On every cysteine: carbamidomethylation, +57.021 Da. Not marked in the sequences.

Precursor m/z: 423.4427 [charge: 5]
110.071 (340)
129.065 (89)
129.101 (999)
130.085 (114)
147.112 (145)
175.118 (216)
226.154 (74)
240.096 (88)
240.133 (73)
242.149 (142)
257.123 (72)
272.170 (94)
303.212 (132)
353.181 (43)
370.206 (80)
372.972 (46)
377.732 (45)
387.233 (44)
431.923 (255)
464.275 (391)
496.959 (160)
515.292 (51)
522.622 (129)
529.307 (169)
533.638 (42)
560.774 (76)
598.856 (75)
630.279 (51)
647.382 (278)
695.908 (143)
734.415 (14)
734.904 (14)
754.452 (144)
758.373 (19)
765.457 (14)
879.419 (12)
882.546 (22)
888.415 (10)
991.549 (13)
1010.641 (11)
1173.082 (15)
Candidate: IQQQQPPPGEKKPKPEKR
Match confidence: 99%
Competing matches: none found
Modifications: none | Chemical formula: C93H157N29O27 | Monoisotopic mass: 2112.1804 Da | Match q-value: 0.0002 | From protein: Valine--tRNA ligase (VARS1, P26640) | Measured neutral mass: 2112.177 Da | Residues the ladder does not order: I1-Q2, Q4-P6, G9-E10, P13-K14, P15-E16
Peaks accounted for: 175.118: y1, 303.212: y2, 529.307: y4, 754.452: y6, 377.732: y6(2+), 882.546: y7, 1010.641: y8, 598.856: y10(2+), 647.382: y11(2+), 431.923: y11(3+), 695.908: y12(2+), 464.275: y12(3+), 242.149: b2, 370.206: b3, 991.549: y17-18(2+), 353.181: b3-17, 226.154: internal-KP, 257.123: internal-QQ

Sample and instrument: The sample was obtained from Homo sapiens. The study asks how cells balance plasma membrane budding and late endosome fusion in extracellular vesicle release, following up a CRISPRa screen that identified MARCKSL1 as a regulator of CD63 surface display. These runs are gel bands from TurboID proximity biotinylation pull-downs used to find MARCKSL1 interaction partners in human cells. The digestion used trypsin. Frag. method: HCD.